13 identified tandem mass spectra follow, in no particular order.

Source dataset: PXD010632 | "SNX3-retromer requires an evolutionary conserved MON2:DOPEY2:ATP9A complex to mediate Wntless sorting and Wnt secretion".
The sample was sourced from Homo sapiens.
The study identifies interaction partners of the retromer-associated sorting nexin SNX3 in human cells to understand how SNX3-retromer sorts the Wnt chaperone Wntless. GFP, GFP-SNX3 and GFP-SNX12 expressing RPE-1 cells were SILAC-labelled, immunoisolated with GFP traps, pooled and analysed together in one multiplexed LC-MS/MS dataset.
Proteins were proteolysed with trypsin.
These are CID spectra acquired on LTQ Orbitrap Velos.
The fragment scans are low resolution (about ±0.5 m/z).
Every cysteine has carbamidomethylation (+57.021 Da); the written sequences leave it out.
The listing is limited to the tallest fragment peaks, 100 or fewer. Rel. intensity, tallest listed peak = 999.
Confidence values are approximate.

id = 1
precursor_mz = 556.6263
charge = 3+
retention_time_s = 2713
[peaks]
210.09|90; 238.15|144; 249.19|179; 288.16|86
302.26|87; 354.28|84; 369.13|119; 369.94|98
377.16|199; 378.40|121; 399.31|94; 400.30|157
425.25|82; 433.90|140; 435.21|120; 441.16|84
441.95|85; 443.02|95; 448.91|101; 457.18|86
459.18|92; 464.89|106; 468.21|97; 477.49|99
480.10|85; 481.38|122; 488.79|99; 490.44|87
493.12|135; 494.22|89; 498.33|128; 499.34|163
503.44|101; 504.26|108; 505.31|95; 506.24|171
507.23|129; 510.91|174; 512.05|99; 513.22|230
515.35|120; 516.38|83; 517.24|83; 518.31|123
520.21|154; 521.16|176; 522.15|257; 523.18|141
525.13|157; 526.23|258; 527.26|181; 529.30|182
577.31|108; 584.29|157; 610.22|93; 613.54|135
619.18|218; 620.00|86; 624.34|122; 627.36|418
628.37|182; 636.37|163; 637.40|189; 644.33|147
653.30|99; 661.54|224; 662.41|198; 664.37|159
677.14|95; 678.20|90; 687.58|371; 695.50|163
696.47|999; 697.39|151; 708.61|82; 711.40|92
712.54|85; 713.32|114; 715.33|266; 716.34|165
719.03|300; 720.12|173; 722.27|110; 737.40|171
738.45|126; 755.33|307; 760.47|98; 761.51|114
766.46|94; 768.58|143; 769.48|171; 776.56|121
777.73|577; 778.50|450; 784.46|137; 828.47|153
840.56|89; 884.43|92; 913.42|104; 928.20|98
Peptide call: LYK(+8.01)EELEQTYHAK(+8.01) 99%
Modifications: a heavy SILAC label on K3 and a heavy SILAC label on K13
Calculated mass: 1666.8537 Da
Observed mass: 1666.857 Da
Order not shown by the fragments: K3-L6, Y10-K13
What each peak is:
y11++: 696.47
y12++: 777.73
y5: 627.36
y6: 755.33
y4: 526.23
b6: 784.46
b7: 913.42
b10++ or b5-H2O: 653.30
y7: 884.43
b7++: 457.18

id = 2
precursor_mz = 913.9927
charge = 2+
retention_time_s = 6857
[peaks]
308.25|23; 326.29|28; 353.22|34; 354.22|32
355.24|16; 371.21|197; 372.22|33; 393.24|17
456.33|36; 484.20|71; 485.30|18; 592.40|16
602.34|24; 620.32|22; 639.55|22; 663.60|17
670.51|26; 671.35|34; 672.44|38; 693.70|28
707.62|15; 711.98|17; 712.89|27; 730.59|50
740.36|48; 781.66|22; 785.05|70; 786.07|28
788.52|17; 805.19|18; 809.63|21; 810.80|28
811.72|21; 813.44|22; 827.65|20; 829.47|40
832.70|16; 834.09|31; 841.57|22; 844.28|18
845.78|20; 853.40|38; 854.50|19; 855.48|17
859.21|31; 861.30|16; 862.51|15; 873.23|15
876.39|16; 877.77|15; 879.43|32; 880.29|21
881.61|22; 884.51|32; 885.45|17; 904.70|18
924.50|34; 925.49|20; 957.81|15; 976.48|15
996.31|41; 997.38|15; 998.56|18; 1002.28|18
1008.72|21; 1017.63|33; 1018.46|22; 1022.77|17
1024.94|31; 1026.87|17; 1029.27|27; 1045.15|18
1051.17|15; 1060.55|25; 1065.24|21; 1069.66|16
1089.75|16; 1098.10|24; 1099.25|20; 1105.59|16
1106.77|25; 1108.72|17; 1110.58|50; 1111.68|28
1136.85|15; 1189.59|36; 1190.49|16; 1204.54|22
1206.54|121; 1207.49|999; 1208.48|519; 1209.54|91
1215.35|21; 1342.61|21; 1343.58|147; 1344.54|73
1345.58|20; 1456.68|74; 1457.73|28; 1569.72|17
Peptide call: CPLLK(+8.01)PWALTFSYGR(+10.01) 99%
Modifications: a heavy SILAC label on K5 and a heavy SILAC label on R15
Calculated mass: 1825.9668 Da
Observed mass: 1825.971 Da
Order not shown by the fragments: P2-L3, T10-R15
What each peak is:
y10: 1207.49
y10 13C: 1208.48
b3: 371.21
y11: 1343.58
y12: 1456.68
y11 13C: 1344.54
b4: 484.20
y9: 1110.58
y6: 740.36
y11++: 672.44
y7: 853.40
a4: 456.33
y10-H2O: 1189.59
y8: 924.50
b3-H2O: 353.22
b3 13C: 372.22
y14++: 834.09
y9 13C: 1111.68
y12 13C: 1457.73
b5-H2O: 602.34
b5: 620.32
y8 13C: 925.49
y7 13C: 854.50
b4 13C: 485.30

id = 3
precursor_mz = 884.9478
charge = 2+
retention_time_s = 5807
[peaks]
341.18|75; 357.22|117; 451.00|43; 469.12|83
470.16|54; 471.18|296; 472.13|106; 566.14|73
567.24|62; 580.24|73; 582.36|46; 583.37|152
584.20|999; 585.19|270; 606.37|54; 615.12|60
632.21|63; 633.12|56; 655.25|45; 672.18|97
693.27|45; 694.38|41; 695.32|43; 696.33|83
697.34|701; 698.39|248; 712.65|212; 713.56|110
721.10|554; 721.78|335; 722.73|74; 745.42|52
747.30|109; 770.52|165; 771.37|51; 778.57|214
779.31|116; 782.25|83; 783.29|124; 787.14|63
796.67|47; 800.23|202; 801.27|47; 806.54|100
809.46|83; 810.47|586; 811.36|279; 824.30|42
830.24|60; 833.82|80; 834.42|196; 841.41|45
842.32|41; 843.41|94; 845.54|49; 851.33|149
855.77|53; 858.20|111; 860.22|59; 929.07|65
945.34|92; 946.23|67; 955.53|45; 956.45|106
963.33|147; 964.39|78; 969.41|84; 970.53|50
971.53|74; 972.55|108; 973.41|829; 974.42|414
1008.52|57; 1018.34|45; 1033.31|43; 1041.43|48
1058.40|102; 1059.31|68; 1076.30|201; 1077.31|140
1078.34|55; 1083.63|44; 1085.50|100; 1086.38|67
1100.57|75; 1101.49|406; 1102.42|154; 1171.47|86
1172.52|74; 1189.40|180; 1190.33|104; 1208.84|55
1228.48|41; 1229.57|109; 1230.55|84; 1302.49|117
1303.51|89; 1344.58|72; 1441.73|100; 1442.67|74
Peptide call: SEDPDQQYLILNTAR(+6.02) 85%
Modifications: a heavy SILAC label on R15
Calculated mass: 1767.8735 Da
Observed mass: 1767.881 Da
Order not shown by the fragments: E2-Q6, N12-R15
What each peak is:
b7: 800.23
b9: 1076.30
b10: 1189.40
b8: 963.33
b9 13C: 1077.31
b7-NH3: 783.29
b11: 1302.49
b10 13C: 1190.33
b9-H2O: 1058.40
y7: 806.54
b6: 672.18
b8-H2O: 945.34
b11 13C: 1303.51
b10-H2O: 1171.47
y8: 969.41
b7-H2O: 782.25
b8 13C: 964.39
y5: 580.24
y8 13C: 970.53
b7 13C: 801.27
y14++: 841.41
y6: 693.27
b6-NH3: 655.25

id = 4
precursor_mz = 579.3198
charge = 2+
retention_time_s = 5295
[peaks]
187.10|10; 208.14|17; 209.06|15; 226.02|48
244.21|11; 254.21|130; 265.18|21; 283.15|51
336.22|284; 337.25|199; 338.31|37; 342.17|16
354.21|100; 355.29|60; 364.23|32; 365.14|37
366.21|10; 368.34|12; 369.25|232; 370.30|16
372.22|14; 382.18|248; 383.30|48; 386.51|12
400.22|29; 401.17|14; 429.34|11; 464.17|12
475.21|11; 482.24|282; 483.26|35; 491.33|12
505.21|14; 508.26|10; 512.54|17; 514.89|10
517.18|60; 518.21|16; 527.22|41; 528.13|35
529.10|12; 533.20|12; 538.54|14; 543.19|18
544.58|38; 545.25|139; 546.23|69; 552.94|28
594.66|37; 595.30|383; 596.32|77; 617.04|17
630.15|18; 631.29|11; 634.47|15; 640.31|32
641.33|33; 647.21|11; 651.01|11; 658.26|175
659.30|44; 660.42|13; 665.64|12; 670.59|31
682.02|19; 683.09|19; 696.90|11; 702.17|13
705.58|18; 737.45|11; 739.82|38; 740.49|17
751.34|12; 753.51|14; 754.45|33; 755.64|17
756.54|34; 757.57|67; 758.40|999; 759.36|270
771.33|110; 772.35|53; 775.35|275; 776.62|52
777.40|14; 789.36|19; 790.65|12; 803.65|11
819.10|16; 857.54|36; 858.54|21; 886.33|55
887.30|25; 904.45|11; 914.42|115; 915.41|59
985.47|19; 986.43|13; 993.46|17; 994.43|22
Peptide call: ENGVYLIDVK(+8.01) 99%
Modifications: a heavy SILAC label on K10
Calculated mass: 1156.6219 Da
Observed mass: 1156.625 Da
Order not shown by the fragments: E1-N2, V9-K10
What each peak is:
y6: 758.40
y5: 595.30
y4: 482.24
y6 13C: 759.36
b4-H2O: 382.18
y3: 369.25
b6-H2O: 658.26
b5-H2O: 545.25
y2: 254.21
y8: 914.42
b7-H2O: 771.33
y5 13C: 596.32
y8 13C: 915.41
b8-H2O: 886.33
b3-H2O: 283.15
b2-H2O: 226.02
y7: 857.54
y4 13C: 483.26
b4: 400.22
y7 13C: 858.54
y3 13C: 370.30

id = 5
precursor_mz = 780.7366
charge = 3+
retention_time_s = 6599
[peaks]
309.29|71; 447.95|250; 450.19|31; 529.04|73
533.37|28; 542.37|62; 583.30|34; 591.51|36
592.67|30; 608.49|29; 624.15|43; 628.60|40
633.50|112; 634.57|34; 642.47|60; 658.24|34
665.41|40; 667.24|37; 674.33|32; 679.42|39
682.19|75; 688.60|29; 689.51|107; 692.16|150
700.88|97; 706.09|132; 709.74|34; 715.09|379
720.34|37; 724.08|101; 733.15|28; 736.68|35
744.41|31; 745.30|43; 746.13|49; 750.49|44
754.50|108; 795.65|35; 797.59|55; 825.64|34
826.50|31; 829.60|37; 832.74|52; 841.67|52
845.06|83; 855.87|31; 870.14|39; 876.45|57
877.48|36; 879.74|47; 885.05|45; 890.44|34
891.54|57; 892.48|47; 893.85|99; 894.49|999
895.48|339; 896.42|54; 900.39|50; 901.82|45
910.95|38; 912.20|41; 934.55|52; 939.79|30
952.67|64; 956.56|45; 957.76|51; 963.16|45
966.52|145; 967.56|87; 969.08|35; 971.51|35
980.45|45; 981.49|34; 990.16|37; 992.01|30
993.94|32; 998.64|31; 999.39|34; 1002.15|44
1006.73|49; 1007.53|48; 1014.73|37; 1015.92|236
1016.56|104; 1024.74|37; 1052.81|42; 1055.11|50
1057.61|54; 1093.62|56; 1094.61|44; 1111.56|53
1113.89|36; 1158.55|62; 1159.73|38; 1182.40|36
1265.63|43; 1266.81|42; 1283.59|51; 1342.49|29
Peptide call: EYDLIVHQLATYPDVNNSIK(+8.01) 99%
Modifications: a heavy SILAC label on K20
Calculated mass: 2339.1889 Da
Observed mass: 2339.188 Da
Order not shown by the fragments: E1-L9, P13-V15, N16-K20
What each peak is:
y8: 894.49
b12-H2O++: 715.09
y8 13C: 895.48
y8++: 447.95
y18-H2O++ or y18-NH3++: 1015.92
b11-H2O++: 633.50
b12++: 724.08
y15-H2O++: 845.06
y10: 1158.55
y9: 1057.61
b9: 1111.56
b11: 1283.59
y10 13C: 1159.73
y5: 583.30

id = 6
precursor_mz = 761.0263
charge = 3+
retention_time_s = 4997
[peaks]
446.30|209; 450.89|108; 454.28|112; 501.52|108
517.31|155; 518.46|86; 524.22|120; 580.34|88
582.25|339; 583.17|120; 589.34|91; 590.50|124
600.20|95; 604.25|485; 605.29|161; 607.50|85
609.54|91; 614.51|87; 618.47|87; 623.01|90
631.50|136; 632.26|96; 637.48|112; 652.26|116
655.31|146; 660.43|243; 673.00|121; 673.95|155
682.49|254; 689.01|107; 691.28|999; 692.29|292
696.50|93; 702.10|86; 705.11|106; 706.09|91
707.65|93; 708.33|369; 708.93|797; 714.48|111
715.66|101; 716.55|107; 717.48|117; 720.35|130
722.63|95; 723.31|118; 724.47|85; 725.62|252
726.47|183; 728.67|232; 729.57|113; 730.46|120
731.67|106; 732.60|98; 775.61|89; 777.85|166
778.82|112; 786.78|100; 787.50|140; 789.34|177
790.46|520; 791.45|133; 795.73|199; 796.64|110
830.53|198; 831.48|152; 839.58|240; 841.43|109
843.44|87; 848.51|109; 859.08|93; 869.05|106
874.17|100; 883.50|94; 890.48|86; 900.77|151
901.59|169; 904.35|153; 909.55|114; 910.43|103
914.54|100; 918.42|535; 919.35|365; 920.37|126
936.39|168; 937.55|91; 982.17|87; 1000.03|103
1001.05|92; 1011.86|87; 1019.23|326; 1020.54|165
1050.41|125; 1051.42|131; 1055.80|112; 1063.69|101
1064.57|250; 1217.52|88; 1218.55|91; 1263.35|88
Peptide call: M(+15.99)DK(+8.01)NASTFEDVTQVSSAYQK(+8.01) 99%
Modifications: oxidation on M1, a heavy SILAC label on K3 and a heavy SILAC label on K20
Calculated mass: 2280.0551 Da
Observed mass: 2280.057 Da
Order not shown by the fragments: M1-D10, V11-T12, A17-Y18, Q19-K20
What each peak is:
y6: 691.28
y8: 918.42
y7: 790.46
y5: 604.25
b10++: 582.25
y6 13C: 692.29
b15++: 839.58
y5 13C: 605.29
y4: 517.31
y7 13C: 791.45
b18++: 1000.03

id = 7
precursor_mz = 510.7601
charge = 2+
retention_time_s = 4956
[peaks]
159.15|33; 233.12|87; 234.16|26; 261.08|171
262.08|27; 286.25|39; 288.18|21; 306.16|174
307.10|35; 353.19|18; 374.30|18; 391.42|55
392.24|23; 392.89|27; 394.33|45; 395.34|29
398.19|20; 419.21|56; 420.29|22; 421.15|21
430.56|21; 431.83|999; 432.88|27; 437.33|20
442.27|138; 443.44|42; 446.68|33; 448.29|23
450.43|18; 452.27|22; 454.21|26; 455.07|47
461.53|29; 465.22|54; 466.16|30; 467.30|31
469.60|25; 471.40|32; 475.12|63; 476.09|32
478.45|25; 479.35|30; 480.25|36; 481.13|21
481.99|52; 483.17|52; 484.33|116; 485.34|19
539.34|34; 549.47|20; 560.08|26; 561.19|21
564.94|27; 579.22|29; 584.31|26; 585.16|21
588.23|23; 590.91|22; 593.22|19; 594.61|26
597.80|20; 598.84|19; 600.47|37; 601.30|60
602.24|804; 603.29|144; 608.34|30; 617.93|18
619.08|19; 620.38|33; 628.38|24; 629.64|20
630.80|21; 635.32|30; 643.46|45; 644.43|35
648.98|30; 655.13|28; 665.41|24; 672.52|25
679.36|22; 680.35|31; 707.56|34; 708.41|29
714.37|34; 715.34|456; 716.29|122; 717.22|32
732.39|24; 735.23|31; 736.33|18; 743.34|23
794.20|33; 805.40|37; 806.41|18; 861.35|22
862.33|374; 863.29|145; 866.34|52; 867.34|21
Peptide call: SAFLCGVMK(+8.01) 99%
Modifications: a heavy SILAC label on K9
Calculated mass: 1019.5024 Da
Observed mass: 1019.506 Da
Order not shown by the fragments: S1-A2, G6-M8
What each peak is:
y7++: 431.83
y5: 602.24
y6: 715.34
y7: 862.33
b3: 306.16
y7 13C: 863.29
y5 13C: 603.29
y4: 442.27
y6 13C: 716.29
b4: 419.21
b8: 866.34
y4 13C: 443.44
b2: 159.15
b5: 579.22
b4 13C: 420.29
b3-H2O: 288.18
b8 13C: 867.34

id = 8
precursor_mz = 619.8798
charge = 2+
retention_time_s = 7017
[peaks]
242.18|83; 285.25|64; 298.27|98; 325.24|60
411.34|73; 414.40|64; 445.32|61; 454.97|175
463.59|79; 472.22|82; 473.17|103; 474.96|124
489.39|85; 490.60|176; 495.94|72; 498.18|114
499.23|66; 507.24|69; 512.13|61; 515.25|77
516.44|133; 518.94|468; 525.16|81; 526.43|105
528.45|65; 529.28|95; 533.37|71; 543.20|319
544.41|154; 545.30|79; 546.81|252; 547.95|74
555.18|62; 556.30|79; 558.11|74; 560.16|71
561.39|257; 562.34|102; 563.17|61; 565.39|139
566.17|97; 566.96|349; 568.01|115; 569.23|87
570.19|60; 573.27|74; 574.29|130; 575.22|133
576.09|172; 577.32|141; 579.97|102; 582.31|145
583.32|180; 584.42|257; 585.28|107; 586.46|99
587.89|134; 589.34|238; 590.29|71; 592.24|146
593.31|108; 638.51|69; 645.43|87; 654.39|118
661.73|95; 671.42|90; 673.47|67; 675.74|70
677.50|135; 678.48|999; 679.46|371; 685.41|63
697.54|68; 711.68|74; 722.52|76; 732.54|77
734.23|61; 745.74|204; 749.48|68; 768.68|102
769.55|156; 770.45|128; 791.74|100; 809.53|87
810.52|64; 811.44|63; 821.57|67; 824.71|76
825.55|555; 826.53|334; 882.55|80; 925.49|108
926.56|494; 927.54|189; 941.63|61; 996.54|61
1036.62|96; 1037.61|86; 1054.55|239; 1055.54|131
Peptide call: ALGATFGPLLLR(+10.01) 99%
Modifications: a heavy SILAC label on R12
Calculated mass: 1237.7422 Da
Observed mass: 1237.745 Da
Order not shown by the fragments: L2-G3, G7-L9, L11-R12
What each peak is:
y6: 678.48
y7: 825.55
y8: 926.56
y10-H2O++: 518.94
y6 13C: 679.46
y7 13C: 826.53
b6: 561.39
y11++: 584.42
y10 or b11: 1054.55
y8 13C: 927.54
b6 13C: 562.34
y2: 298.27
b11-H2O or y10-H2O: 1036.62
b3: 242.18
y3: 411.34
a4: 285.25
b10: 941.63

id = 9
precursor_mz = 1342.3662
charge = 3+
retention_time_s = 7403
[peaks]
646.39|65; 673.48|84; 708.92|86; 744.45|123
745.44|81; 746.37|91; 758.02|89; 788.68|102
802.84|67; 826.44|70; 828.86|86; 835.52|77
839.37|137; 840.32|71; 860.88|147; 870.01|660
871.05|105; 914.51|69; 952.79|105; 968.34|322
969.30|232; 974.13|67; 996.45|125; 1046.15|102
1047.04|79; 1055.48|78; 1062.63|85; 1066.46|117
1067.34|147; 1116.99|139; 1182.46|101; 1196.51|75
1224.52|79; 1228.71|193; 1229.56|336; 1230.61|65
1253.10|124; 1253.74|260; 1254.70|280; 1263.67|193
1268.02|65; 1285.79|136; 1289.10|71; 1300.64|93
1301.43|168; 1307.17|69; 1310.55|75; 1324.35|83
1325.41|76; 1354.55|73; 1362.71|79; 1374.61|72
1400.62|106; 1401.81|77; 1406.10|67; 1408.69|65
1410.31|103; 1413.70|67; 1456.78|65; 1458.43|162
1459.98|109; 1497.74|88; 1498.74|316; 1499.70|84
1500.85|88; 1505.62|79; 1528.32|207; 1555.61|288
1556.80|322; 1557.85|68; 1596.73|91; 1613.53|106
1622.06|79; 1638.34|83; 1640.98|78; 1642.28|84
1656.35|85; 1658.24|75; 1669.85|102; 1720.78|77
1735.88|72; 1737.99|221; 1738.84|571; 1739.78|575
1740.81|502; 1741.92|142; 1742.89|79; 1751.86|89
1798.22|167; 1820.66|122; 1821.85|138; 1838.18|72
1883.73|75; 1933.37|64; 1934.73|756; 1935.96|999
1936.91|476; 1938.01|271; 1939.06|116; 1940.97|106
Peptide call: FLPR(+10.01)EEGPYEVEVTYDGVPVPGSPFPLEAVAPTK(+8.01)PSK(+8.01) 99%
Modifications: a heavy SILAC label on R4, a heavy SILAC label on K34 and a heavy SILAC label on K37
Calculated mass: 4024.0720 Da
Observed mass: 4024.077 Da
Order not shown by the fragments: F1-R4, E5-G7, P8-V13, Y15-D16, V18-V20, P21-S23, P26-E28, A29-V30, P32-K34, P35-S36
What each peak is:
b36++: 1935.96
b16: 1934.73
y17++: 870.01
y17 13C: 1739.78
y17: 1738.84
b34+++: 1229.56
y19++ or b16++: 968.34
b13: 1555.61
y12: 1253.74
b7: 839.37
b17++: 996.45
y7: 744.45
y13: 1400.62
y21++ or b18++: 1046.15
y33++: 1751.86
y14: 1497.74
b14++: 828.86
y6: 673.48
y17-H2O: 1720.78
y13 13C: 1401.81
b11-NH3: 1310.55
b7 13C: 840.32
y8-NH3: 826.44
y9: 914.51

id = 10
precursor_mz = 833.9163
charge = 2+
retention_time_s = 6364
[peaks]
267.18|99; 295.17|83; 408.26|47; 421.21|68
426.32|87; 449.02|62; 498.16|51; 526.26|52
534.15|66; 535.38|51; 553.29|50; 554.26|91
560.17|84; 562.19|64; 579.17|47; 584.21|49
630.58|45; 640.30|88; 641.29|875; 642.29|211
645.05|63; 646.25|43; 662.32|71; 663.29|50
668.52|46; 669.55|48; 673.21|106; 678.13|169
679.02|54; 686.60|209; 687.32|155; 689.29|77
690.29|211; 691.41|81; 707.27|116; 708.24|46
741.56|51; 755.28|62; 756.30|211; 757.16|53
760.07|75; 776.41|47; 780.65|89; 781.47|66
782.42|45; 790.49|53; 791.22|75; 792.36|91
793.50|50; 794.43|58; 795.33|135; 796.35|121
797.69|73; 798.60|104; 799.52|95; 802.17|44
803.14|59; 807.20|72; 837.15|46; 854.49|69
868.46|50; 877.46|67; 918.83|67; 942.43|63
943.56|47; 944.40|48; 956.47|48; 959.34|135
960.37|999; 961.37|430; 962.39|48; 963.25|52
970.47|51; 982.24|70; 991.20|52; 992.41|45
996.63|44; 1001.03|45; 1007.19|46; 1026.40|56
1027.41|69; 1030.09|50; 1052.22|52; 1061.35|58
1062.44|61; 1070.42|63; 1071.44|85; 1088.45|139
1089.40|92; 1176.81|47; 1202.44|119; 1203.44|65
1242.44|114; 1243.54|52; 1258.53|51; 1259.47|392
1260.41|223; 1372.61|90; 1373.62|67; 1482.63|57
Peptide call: FFLGNQFGDSQQLR(+10.01) 99%
Modifications: a heavy SILAC label on R14
Calculated mass: 1665.8139 Da
Observed mass: 1665.818 Da
Order not shown by the fragments: F7-G8, Q12-L13
What each peak is:
y8: 960.37
y5: 641.29
y8 13C: 961.37
y11: 1259.47
y11 13C: 1260.41
b6-NH3: 690.29
y6: 756.30
y5 13C: 642.29
y9: 1088.45
y7-H2O: 795.33
y10: 1202.44
b6: 707.27
y11-NH3: 1242.44
a2: 267.18
y9 13C: 1089.40
y4: 554.26
y12: 1372.61
y3: 426.32
y9-NH3: 1071.44
b2: 295.17
b6-NH3 13C: 691.41
b6-H2O: 689.29
y12 13C: 1373.62
y10 13C: 1203.44
b5-NH3: 562.19
y9-H2O: 1070.42
y8-H2O: 942.43
b13: 1482.63
b9: 1026.40
y6 13C: 757.16
y11-NH3 13C: 1243.54
b5: 579.17
y8-H2O 13C: 943.56
b6 13C: 708.24

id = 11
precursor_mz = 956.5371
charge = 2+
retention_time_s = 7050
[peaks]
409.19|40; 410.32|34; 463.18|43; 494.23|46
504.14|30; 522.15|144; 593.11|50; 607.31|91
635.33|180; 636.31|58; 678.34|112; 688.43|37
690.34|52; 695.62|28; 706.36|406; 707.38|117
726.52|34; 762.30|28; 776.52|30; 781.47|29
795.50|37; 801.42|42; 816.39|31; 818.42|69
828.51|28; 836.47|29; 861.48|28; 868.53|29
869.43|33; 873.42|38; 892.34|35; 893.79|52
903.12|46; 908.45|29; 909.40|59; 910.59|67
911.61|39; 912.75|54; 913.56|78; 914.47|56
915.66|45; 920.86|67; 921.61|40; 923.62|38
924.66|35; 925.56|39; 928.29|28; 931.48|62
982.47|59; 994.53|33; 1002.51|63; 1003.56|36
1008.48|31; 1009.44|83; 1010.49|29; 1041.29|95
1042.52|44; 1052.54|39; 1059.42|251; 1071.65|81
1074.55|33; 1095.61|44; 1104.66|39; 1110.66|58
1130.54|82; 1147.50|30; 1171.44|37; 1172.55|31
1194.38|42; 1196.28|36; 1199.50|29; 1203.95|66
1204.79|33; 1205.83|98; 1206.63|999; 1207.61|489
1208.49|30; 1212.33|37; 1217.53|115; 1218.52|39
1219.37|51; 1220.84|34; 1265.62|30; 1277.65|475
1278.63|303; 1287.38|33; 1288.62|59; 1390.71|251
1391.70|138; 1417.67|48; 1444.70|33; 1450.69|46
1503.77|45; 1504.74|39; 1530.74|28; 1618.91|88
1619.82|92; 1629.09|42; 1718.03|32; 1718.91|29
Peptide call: GHVDILAPTVQELAALEK(+8.01) 99%
Modifications: a heavy SILAC label on K18
Calculated mass: 1911.0557 Da
Observed mass: 1911.060 Da
Order not shown by the fragments: G1-H2, P8-T9, E12-A14, A15-K18
What each peak is:
y11: 1206.63
y11 13C: 1207.61
y12: 1277.65
b7: 706.36
y12 13C: 1278.63
y13: 1390.71
b6: 635.33
b5: 522.15
y13 13C: 1391.70
b7 13C: 707.38
a7: 678.34
y15 13C: 1619.82
a6: 607.31
y15: 1618.91
y8: 909.40
b6 13C: 636.31
a5: 494.23
y14: 1503.77
b4: 409.19
y14 13C: 1504.74
b7-H2O: 688.43
b10: 1003.56
b14: 1444.70
y16: 1718.03
y9: 1008.48
b5-H2O: 504.14
y7: 781.47
y16 13C: 1718.91

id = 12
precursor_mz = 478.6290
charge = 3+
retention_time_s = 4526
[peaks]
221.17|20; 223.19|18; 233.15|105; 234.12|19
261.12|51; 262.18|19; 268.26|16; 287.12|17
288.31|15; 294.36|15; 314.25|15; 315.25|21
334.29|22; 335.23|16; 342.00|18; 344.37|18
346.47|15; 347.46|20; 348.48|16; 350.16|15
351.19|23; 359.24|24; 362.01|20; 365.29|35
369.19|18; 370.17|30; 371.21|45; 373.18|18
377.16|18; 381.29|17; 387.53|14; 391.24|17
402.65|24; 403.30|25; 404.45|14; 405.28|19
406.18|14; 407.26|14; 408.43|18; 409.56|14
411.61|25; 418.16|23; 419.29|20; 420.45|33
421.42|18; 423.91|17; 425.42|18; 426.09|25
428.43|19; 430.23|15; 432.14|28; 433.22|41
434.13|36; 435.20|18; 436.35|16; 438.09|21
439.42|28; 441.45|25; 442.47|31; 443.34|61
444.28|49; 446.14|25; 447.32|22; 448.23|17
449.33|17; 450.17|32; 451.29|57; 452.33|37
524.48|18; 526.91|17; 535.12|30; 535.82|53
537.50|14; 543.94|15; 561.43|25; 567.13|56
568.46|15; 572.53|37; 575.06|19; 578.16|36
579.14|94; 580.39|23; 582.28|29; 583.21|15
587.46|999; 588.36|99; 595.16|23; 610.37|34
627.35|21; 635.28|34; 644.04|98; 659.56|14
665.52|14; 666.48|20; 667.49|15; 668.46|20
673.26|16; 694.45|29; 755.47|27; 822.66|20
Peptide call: FLSQK(+8.01)QDVVLIK(+8.01) 95%
Modifications: a heavy SILAC label on K5 and a heavy SILAC label on K12
Calculated mass: 1432.8624 Da
Observed mass: 1432.865 Da
Order not shown by the fragments: S3-Q6, D7-K12
What each peak is:
y10++: 587.46
a2: 233.15
y11++: 644.04
y5 or y10-NH3++: 579.14
b2: 261.12
y6: 694.45

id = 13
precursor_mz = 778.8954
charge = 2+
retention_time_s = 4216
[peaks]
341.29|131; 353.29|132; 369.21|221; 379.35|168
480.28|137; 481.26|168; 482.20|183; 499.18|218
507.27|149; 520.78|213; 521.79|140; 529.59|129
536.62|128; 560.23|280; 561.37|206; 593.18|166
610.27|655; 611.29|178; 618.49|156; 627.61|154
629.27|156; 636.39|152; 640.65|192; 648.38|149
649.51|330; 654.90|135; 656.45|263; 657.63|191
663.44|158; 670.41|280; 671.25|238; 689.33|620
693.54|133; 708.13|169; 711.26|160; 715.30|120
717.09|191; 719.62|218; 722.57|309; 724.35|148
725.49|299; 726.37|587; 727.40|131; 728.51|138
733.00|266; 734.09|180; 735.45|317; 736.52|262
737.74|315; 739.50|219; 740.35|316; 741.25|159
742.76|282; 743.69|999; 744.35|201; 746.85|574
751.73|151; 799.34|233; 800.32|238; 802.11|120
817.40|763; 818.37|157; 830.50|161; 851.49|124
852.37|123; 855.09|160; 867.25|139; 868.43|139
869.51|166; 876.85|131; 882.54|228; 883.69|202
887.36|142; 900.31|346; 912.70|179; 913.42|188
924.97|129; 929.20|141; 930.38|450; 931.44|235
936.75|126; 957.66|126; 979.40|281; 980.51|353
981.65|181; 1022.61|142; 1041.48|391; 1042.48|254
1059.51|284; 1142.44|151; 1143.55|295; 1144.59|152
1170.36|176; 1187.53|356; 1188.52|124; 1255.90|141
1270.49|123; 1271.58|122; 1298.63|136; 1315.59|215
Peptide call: QLQQELQEYQNK(+8.01) 99%
Modifications: a heavy SILAC label on K12
Calculated mass: 1555.7722 Da
Observed mass: 1555.776 Da
Order not shown by the fragments: Q1-L2, Y9-K12
What each peak is:
y6: 817.40
b5-NH3: 610.27
y5: 689.33
y7: 930.38
y9: 1187.53
b6: 740.35
y8: 1059.51
b8-H2O: 979.40
y4: 560.23
y6-NH3: 800.32
y7 13C: 931.44
y6-H2O: 799.34
y10: 1315.59
y7-NH3: 913.42
b5-NH3 13C: 611.29
b4-NH3: 481.26
b6 13C: 741.25
y6 13C: 818.37
b7: 868.43
b4-H2O: 480.28
y9 13C: 1188.52